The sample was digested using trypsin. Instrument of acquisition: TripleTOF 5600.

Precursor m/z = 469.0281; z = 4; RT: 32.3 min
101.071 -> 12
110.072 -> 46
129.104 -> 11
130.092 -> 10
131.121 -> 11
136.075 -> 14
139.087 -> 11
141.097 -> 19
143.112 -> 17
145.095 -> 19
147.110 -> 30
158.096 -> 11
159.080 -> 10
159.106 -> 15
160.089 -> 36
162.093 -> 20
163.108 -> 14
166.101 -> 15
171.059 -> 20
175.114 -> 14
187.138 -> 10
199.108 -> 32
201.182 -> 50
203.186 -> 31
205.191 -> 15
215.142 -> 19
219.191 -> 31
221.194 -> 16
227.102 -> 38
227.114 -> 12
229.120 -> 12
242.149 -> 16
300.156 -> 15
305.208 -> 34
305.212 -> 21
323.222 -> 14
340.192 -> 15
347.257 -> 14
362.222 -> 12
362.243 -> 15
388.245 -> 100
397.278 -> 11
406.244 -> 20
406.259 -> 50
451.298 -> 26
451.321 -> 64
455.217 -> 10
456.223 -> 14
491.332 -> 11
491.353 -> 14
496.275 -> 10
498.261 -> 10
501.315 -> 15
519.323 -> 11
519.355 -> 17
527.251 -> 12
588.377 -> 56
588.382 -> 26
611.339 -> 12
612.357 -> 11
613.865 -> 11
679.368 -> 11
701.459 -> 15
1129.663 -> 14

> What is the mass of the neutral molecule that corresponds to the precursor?
Take the m/z, subtract 1.00728, multiply what remains by 4, and you get 1872.083 Da.

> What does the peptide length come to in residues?
The peptide is 11 residues long.

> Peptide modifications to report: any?
Yes: an iTRAQ 8-plex tag on the N-terminus and an iTRAQ 8-plex tag on K11.

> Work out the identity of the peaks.
y1 +K(+304.21) = 451.321, y2 +H = 588.377, y3 +L = 701.459, y7 = 1129.663, y8++ +P = 613.865, b1 +(+304.21)-T = 406.259, a2 = 491.353, LDA internal = 300.156, PELD internal = 455.217, imm Q = 101.071, imm H = 110.072, tag ion = 305.212

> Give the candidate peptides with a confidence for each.
(+304.21)-TLQPELDALHK(+304.21)
P(correct): 99%
Could also be: none in contention

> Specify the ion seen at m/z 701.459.
Peak at m/z 701.459, assigned y3: the last 3 residues (LHK), charge 1+.